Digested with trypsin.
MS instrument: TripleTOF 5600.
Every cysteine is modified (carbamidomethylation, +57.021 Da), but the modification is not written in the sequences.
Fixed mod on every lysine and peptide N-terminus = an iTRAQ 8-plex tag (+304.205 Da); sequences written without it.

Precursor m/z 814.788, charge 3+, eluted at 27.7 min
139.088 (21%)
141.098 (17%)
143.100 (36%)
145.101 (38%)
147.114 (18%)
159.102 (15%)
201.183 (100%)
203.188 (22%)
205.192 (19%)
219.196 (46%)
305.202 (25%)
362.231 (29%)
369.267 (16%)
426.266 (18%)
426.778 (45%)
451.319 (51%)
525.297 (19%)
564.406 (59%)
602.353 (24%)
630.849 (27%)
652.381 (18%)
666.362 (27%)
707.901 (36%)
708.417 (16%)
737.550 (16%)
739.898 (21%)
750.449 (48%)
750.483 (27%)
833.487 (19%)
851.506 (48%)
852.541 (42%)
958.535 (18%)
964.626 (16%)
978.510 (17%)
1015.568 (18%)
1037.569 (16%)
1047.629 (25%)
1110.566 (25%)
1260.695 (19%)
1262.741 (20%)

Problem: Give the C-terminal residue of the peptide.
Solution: Lysine [K].

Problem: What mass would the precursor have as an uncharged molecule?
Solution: 2441.342 Da, from (m/z − 1.00728) × 3.

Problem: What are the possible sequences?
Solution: KDYTSGAM[+15.9949]LTGELK
Match probability: 99%

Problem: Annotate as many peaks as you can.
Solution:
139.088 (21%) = unassigned
141.098 (17%) = unassigned
143.100 (36%) = unassigned
145.101 (38%) = unassigned
147.114 (18%) = unassigned
159.102 (15%) = unassigned
201.183 (100%) = unassigned
203.188 (22%) = unassigned
205.192 (19%) = unassigned
219.196 (46%) = unassigned
305.202 (25%) = unassigned
362.231 (29%) = unassigned
369.267 (16%) = b1^2+
426.266 (18%) = y5^2+
426.778 (45%) = b2^2+
451.319 (51%) = y1
525.297 (19%) = unassigned
564.406 (59%) = y2
602.353 (24%) = b5^2+
630.849 (27%) = b6^2+
652.381 (18%) = unassigned
666.362 (27%) = b7^2+
707.901 (36%) = unassigned
708.417 (16%) = unassigned
737.550 (16%) = unassigned
739.898 (21%) = b8^2+
750.449 (48%) = unassigned
750.483 (27%) = unassigned
833.487 (19%) = unassigned
851.506 (48%) = y5
852.541 (42%) = b2
958.535 (18%) = unassigned
964.626 (16%) = unassigned
978.510 (17%) = unassigned
1015.568 (18%) = unassigned
1037.569 (16%) = unassigned
1047.629 (25%) = unassigned
1110.566 (25%) = unassigned
1260.695 (19%) = b6
1262.741 (20%) = unassigned

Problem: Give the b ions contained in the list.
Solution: b1, b2, b5, b6, b7 and b8.

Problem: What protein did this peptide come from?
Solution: Tryptophan--tRNA ligase, cytoplasmic (WARS1, A0ABI7XNA1), residues 423 to 436.